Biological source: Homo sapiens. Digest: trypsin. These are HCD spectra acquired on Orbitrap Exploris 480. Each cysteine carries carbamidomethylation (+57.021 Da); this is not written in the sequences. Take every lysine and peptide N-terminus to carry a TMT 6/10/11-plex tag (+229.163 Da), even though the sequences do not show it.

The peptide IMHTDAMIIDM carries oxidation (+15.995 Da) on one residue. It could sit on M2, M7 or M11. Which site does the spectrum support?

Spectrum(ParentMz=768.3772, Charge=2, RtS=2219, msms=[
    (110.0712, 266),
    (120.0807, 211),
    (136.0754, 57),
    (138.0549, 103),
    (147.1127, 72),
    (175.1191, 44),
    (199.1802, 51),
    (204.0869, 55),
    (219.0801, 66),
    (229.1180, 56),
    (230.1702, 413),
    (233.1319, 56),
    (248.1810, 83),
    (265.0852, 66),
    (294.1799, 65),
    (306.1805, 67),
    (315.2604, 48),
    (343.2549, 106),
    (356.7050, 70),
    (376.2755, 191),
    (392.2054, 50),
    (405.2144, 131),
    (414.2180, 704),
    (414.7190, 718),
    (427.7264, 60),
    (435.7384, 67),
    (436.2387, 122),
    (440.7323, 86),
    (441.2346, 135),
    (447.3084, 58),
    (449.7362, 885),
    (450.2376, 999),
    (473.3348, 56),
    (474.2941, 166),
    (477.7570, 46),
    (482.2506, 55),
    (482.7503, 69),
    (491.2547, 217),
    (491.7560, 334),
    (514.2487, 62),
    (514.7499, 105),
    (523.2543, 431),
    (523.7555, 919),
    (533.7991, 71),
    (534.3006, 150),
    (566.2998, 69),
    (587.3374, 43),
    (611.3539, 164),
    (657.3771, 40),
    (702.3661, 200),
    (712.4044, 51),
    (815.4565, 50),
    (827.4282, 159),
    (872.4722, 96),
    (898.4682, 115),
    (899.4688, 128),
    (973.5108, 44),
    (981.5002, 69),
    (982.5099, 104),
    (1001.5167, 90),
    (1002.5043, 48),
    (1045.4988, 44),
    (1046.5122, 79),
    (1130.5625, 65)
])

M7, not M11, is consistent with y2 at 265.0852, y4 at 491.2547 and b7++ at 523.2543. Judged by b5++ at 414.2180, b6++ at 449.7362 and b2 at 474.2941, the fit is to M7 and not to M2. With the modification at M7, the peptide reads IMHTDAM(+15.99)IIDM.

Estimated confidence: confident
Fragment annotation: {"110.07": "immonium H", "230.17": "whole tag", "265.09": "y2", "315.26": "a1", "343.25": "b1", "405.21": "b5-H2O++", "414.22": "b5++", "414.72": "b5++ isotope", "440.73": "b6-H2O++", "449.74": "b6++", "450.24": "b6++ isotope", "474.29": "b2", "491.25": "y4", "514.25": "b7-H2O++", "523.25": "b7++", "611.35": "b3", "712.40": "b4", "827.43": "b5", "898.47": "b6", "899.47": "b6 isotope", "981.50": "b7-CH4SO", "1045.50": "b7"}